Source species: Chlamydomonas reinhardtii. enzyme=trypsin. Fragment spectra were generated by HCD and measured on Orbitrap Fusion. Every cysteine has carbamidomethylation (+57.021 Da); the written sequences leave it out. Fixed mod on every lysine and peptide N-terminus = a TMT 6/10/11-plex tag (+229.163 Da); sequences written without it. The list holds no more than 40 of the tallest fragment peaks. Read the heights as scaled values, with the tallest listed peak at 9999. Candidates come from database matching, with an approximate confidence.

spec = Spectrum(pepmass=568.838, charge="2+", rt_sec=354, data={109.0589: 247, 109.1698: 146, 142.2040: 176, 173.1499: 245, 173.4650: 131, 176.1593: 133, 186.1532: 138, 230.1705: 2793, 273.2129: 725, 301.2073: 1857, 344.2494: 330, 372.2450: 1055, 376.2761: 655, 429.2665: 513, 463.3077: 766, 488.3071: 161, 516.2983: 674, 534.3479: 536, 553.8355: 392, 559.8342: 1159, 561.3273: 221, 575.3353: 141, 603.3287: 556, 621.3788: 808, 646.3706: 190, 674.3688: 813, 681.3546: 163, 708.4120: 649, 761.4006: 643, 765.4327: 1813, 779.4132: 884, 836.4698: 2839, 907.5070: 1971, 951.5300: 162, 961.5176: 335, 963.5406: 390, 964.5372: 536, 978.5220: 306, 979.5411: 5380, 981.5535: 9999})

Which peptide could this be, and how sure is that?
AAGSSASK
Estimated confidence: near certain

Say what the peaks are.
230.1705  whole tag
273.2129  a1
301.2073  b1
344.2494  a2
372.2450  b2
376.2761  y1
429.2665  b3
463.3077  y2
488.3071  a4
516.2983  b4
534.3479  y3
559.8342  precursor-H2O^2
575.3353  a5
603.3287  b5
621.3788  y4
646.3706  a6
674.3688  b6
708.4120  y5
761.4006  b7
765.4327  y6
836.4698  y7

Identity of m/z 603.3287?
m/z 603.3287: b5, the first 5 residues (AAGSS), charge 1+.

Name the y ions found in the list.
y1, y2, y3, y4, y5, y6 and y7.

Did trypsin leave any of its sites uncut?
Missed sites: 0.

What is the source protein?
Uncharacterized protein (CHLRE_09g392867v5, A0A2K3DCH9), residues 233 to 240 (shared; other genes: 1).